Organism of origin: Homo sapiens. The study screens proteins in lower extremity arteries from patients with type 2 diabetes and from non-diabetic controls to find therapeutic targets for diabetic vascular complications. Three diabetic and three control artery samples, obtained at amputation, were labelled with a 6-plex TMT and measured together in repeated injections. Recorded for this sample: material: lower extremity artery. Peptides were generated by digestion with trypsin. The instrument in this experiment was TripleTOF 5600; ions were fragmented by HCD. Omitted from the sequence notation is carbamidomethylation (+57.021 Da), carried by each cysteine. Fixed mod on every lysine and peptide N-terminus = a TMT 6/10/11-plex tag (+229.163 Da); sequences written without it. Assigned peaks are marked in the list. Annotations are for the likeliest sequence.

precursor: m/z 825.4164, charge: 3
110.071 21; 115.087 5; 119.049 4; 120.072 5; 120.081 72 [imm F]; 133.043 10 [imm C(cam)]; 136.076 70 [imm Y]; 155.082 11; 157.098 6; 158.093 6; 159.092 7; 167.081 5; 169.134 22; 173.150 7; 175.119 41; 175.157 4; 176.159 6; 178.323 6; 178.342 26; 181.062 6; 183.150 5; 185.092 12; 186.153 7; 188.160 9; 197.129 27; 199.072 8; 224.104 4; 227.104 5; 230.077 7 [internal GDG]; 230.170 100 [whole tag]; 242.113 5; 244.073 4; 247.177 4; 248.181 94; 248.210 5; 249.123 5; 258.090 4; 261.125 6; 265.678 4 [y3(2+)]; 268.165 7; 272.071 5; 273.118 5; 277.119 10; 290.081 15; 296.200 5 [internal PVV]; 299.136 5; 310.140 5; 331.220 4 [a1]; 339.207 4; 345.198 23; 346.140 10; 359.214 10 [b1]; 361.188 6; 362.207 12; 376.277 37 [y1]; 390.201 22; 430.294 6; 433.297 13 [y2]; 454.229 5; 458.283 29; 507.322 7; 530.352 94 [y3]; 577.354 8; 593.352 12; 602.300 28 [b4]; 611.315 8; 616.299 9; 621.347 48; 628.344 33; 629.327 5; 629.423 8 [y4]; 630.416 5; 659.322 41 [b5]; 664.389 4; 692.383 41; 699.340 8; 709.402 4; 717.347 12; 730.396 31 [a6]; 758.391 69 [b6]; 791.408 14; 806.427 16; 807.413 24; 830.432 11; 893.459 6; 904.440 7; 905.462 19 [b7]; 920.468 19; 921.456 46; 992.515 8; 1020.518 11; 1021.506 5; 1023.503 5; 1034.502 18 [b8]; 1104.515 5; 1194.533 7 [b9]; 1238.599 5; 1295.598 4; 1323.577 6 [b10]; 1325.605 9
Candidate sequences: {"EAGDGVFECEYYPVVPGK": "99%"}
Mods: only the fixed ones | Mass error: +1.3 ppm | Explained intensity: 41% | Cleavages seen: 12 of 17 | From protein: Filamin-C (FLNC, Q14315) | Protein positions: 527-544 | Precursor neutral mass: 2473.227 Da